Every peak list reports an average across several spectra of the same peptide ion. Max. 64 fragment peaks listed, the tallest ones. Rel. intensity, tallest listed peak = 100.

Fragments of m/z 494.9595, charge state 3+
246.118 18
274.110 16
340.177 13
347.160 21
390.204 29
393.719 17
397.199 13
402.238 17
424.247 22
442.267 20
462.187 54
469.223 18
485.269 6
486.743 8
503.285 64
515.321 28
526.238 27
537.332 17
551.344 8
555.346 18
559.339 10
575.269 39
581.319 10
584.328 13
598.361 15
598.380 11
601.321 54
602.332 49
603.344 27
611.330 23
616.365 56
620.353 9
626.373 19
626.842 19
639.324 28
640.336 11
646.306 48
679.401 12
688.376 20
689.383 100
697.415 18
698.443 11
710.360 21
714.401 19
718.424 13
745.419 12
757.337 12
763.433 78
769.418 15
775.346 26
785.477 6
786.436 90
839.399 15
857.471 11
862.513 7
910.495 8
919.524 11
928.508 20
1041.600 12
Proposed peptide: LVQTLAAPSVLSQR
Certainty: 0.99
Molecular formula: C65H115N19O20; Monoisotopic mass: 1481.8566 Da; Intensity explained: 37%; Cleavages seen: 7 of 13
Explained peaks:
y_3 +SQR 390.204
y_4 +L 503.285
y_6 +SV 689.383
y_7 +P 786.436
y_7^2+ 393.719
y_8 +A 857.471
y_9 +A 928.508
y_10 +L 1041.600
b_4 442.267
b_5 +L 555.346
b_6 +A 626.373
b_7 +A 697.415
y_4-H2O 485.269
y_7-NH3 769.418
y_9-H2O 910.495
y_12-H2O^2+ 626.842
b_4-H2O 424.247
b_5-H2O 537.332
b_7-H2O 679.401
a_6 598.380

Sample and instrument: The sample material stems from Zea mays. Fragmentation | CID.